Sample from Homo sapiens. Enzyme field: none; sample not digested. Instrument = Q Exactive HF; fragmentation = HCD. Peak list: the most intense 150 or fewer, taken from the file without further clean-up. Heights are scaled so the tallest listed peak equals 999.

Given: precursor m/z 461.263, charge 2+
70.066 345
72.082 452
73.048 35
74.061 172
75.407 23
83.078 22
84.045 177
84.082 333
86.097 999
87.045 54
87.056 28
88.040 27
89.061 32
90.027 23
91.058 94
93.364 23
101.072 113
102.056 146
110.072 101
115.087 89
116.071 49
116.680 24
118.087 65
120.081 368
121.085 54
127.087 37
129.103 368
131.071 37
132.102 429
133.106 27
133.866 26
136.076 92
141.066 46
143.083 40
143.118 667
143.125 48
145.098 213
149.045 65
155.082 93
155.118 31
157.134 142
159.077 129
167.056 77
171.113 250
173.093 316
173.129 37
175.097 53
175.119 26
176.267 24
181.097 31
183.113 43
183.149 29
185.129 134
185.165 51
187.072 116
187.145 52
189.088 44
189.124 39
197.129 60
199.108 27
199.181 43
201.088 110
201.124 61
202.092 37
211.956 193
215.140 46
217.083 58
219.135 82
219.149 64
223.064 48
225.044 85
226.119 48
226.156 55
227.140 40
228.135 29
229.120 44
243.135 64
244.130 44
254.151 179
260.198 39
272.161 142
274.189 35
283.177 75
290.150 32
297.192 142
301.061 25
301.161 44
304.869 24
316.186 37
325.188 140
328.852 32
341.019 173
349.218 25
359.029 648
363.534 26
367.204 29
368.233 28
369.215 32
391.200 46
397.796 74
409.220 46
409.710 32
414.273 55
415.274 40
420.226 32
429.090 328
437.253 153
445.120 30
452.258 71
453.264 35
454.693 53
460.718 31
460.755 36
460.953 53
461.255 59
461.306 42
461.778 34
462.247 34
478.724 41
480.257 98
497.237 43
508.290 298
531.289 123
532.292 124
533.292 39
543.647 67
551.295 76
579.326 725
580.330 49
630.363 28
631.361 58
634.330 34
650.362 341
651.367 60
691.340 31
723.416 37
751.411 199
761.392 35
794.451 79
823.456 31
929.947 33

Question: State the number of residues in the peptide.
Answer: It has 9 residues.

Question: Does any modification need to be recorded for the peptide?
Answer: Modifications to report: none.

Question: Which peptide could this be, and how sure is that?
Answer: GLTAAAYRV
Estimated confidence: secure, 99%

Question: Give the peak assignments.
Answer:
imm(L/I) 86.097
y5 579.326
a2 143.118
imm(V) 72.082
y6 650.362
y4 508.290
b2 171.113
y7 751.411
b3-H2O 254.151
imm(T) 74.061
y3 437.253
b3 272.161
b4-H2O 325.188
imm(Y) 136.076
precursor-H2O 2+ 452.258
y1 118.087
y6 isotope 651.367
y5 isotope 580.330
int TAA-H2O 226.119
int TAA 244.130
y2 274.189
int AAYR 462.247
y3-NH3 420.226
y7-H2O 2+ 367.204

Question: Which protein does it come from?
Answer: NADH dehydrogenase [ubiquinone] 1 alpha subcomplex subunit 11 (NDUFA11, Q86Y39), residues 33 to 41.